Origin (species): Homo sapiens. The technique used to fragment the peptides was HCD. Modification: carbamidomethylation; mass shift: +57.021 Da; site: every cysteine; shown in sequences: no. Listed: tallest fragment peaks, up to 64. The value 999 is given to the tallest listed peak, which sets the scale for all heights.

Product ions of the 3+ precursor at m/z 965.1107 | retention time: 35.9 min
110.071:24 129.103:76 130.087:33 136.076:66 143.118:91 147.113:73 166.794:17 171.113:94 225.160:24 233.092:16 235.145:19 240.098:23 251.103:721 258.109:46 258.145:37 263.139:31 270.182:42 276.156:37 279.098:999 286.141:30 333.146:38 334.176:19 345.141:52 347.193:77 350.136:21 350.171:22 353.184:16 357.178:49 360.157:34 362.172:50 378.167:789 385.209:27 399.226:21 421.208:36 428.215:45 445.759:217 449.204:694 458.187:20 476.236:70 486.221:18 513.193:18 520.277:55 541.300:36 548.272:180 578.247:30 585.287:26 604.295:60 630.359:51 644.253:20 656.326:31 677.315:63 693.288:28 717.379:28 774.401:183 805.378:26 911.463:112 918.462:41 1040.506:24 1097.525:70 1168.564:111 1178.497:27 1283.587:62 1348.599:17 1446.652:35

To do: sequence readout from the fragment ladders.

The neutral mass is 2892.310 Da for the 3+ precursor at m/z 965.1107.

y ladder from the C-terminus, baseline water + proton = 19.018:
y1 147.113: +128.095 = K
y2 276.156: +129.043 = E
y3 347.193: +71.037 = A
y4 476.236: +129.043 = E
y5 604.295: +128.059 = Q
y6 717.379: +113.084 = L/I
y7 774.401: +57.022 = G
y8 911.463: +137.062 = H
y9 1040.506: +129.043 = E
y10 1097.525: +57.019 = G
y11 1168.564: +71.039 = A
y12 1283.587: +115.023 = D
y13 1446.652: +163.065 = Y
Taking the last y ion from MH+ leaves 1446.67 = an open gap

b ions, from the N-terminus, starting at a proton (1.007):
b2 279.098: +278.091 = a gap, perhaps D + Y, or F + M, or M + M(+15.99)
b3 378.167: +99.069 = V
b4 449.204: +71.037 = A
b5 548.272: +99.068 = V
b6 677.315: +129.043 = E
b7 805.378: +128.063 = Q
b8 918.462: +113.084 = L/I

Joining the ladders at b 918.462 and y 1446.652: 529.21 = an open gap

Sequence with mass gaps: [278.091]VAVEQL[529.21]YDAGEHGLQEAEK. Read L as L or I.

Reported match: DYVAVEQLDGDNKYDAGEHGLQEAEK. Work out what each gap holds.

278.091 Da is DY, whose residues add up to 278.090.
529.21 Da is DGDNK, whose residues add up to 529.213.
Its calculated mass is 2892.305 Da, and the precursor gives 2892.310.

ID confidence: 99%
Fragment matches:
- b2, 279.098
- b3, 378.167
- a2, 251.103
- b4, 449.204
- y7, 774.401
- b5, 548.272
- y8, 911.463
- y11, 1168.564
- int(VA), 171.113
- int(VA-CO), 143.118
- y3, 347.193
- y1-H2O, 129.103
- y1, 147.113
- y10, 1097.525
- y4, 476.236
- immonium Y, 136.076
- b6, 677.315
- y12, 1283.587
- y5, 604.295
- a5, 520.277
- int(VEQ), 357.178
- int(EQ), 258.109
- int(AVEQ), 428.215
- int(VAV), 270.182
- b8, 918.462
- y2, 276.156
- y2-H2O, 258.145
- a4, 421.208
- y13, 1446.652
- b3-H2O, 360.157
- y1-NH3, 130.087
- int(YV), 263.139
- int(LDG), 286.141
- y6, 717.379
- b7, 805.378
- y9, 1040.506
- immonium H, 110.071
- int(EQ-H2O), 240.098
- a3, 350.171
- int(VAVE), 399.226
- int(YDA), 350.136
- int(QEAE), 458.187
- int(YV-CO), 235.145
- int(YVA), 334.176
- int(EQLD), 486.221